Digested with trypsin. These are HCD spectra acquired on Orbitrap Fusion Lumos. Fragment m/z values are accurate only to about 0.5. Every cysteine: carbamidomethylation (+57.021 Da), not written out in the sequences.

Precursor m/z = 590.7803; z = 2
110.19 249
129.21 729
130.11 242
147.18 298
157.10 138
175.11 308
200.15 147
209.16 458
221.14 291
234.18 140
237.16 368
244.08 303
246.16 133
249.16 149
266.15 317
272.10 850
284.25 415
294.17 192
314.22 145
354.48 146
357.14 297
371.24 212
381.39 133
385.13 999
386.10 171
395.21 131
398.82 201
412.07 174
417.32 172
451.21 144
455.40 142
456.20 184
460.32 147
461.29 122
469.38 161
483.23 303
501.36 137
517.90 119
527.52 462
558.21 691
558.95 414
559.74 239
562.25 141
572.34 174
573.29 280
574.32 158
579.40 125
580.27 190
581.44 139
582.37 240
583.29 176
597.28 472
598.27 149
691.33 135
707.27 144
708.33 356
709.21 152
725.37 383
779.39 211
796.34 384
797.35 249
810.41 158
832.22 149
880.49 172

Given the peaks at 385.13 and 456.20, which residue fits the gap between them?
Between the peaks lies a gap of 71.07, matching alanine (A), for which the residue mass is 71.04.

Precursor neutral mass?
The m/z less the proton mass (1.00728), all multiplied by 2, is 1179.546 Da.

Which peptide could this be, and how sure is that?
[Gln->pyro-Glu]-QCLAQNAQHK (prob. 0.99)

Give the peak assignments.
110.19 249 imm(H)
129.21 729 none
130.11 242 none
147.18 298 y(1)
157.10 138 none
175.11 308 none
200.15 147 none
209.16 458 none
221.14 291 none
234.18 140 none
237.16 368 none
244.08 303 a(2)
246.16 133 none
249.16 149 none
266.15 317 y(2)-H2O
272.10 850 b(2)
284.25 415 y(2)
294.17 192 none
314.22 145 none
354.48 146 none
357.14 297 a(3)
371.24 212 none
381.39 133 none
385.13 999 b(3)
386.10 171 b(3) isotope
395.21 131 y(3)-NH3
398.82 201 y(7) 2+
412.07 174 y(3)
417.32 172 none
451.21 144 none
455.40 142 y(8) 2+
456.20 184 b(4)
460.32 147 none
461.29 122 none
469.38 161 none
483.23 303 y(4)
501.36 137 none
517.90 119 none
527.52 462 none
558.21 691 none
558.95 414 none
559.74 239 none
562.25 141 none
572.34 174 none
573.29 280 none
574.32 158 none
579.40 125 none
580.27 190 y(5)-NH3
581.44 139 none
582.37 240 none
583.29 176 none
597.28 472 y(5)
598.27 149 y(5) isotope
691.33 135 none
707.27 144 none
708.33 356 none
709.21 152 none
725.37 383 y(6)
779.39 211 y(7)-NH3
796.34 384 y(7)
797.35 249 y(7) isotope
810.41 158 none
832.22 149 none
880.49 172 none

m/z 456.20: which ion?
Ion: b(4). m/z: 456.20. Corresponds to the first 4 residues (QCLA), charge 1+.